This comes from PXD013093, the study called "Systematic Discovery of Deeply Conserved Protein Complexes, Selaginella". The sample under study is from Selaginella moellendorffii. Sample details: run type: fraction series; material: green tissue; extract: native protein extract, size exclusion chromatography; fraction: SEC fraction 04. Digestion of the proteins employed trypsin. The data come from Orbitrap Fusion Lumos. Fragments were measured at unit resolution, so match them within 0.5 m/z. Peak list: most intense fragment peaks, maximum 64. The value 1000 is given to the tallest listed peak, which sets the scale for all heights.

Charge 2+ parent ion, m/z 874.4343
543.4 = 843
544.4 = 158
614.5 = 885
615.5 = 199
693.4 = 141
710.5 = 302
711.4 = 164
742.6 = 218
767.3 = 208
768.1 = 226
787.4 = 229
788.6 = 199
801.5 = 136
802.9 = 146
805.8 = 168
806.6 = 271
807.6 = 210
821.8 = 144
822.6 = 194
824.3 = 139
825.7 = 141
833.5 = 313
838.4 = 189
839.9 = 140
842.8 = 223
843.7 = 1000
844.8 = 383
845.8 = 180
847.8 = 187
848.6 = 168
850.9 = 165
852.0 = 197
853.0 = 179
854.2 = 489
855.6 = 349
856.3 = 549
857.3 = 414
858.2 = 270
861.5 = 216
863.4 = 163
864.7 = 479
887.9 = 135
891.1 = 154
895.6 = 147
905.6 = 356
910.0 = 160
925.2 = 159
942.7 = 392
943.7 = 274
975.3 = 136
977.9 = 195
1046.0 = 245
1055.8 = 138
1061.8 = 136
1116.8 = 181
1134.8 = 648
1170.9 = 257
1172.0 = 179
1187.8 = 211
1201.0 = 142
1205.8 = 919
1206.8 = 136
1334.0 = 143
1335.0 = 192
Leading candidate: SQQAYDIVTQAPEAAR (prob. 99%)
PTMs: none
Chemical formula: C74H118N22O27
Calculated mass: 1746.8537 Da
Mass error: +0.2 ppm
Explained intensity: 46%
Bonds covered: 9 of 15
Neutral mass: 1746.854 Da
Annotation:
- y5, 543.4
- y5 iso1, 544.4
- y6, 614.5
- y6 iso1, 615.5
- b6, 693.4
- y7, 742.6
- y14^2, 767.3
- b7, 806.6
- y8, 843.7
- y8 iso1, 844.8
- b8, 905.6
- y9, 942.7
- y9 iso1, 943.7
- y10, 1055.8
- b10, 1134.8
- y11, 1170.9
- y11 iso1, 1172.0
- b11-H2O, 1187.8
- b11, 1205.8
- b11 iso1, 1206.8
- y12, 1334.0